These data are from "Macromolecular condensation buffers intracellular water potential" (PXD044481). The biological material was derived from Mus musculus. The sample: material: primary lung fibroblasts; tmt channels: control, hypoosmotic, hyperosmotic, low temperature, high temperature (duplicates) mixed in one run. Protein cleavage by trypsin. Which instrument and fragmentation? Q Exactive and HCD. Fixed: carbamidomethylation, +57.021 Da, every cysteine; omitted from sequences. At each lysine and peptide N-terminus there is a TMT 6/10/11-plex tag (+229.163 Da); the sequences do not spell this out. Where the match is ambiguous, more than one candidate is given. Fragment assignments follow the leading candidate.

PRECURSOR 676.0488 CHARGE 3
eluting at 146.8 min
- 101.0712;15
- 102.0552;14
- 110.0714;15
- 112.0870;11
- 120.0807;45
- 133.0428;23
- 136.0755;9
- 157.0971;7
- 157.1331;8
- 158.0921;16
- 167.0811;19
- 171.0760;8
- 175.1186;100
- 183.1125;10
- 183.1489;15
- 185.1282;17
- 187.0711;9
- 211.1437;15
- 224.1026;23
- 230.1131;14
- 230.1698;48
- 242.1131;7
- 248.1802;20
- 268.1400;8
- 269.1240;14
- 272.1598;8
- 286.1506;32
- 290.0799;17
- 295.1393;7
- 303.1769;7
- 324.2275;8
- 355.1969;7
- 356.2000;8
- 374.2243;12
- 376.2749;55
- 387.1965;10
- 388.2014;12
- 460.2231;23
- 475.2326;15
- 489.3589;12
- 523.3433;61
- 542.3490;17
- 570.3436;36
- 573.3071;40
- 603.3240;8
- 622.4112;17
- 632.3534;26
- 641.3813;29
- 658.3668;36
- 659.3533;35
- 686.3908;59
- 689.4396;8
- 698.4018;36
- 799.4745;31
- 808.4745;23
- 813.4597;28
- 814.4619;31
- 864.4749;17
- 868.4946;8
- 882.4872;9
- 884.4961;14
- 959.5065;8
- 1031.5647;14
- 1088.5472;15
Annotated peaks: {"y1 +R": 175.1186, "y4 +LWE": 603.3240, "y6 +PL": 813.4597, "y7 +A": 884.4961, "y8 +F": 1031.5647, "b2 +SG": 374.2243, "b4 +PV": 570.3436, "b5 +A": 641.3813, "b6 +G": 698.4018, "b8 +PS": 882.4872, "y1-NH3": 158.0921, "y2-H2O": 286.1506, "b8-H2O": 864.4749, "a4": 542.3490, "GPS-H2O internal": 224.1026, "GPS internal": 242.1131, "PLL internal": 324.2275, "GPSL internal": 355.1969, "immonium E": 102.0552, "immonium R-NH3": 112.0870, "immonium F": 120.0807, "intact tag": 230.1698}
Top hit: SGPVAGPSLFAPLLWER (0.99)
Theoretical neutral mass: 2025.1250 Da; Error: -0.2 ppm; Matched intensity: 40%; Bonds covered: 10 of 16; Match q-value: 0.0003; Species: Mus musculus; Observed mass: 2025.125 Da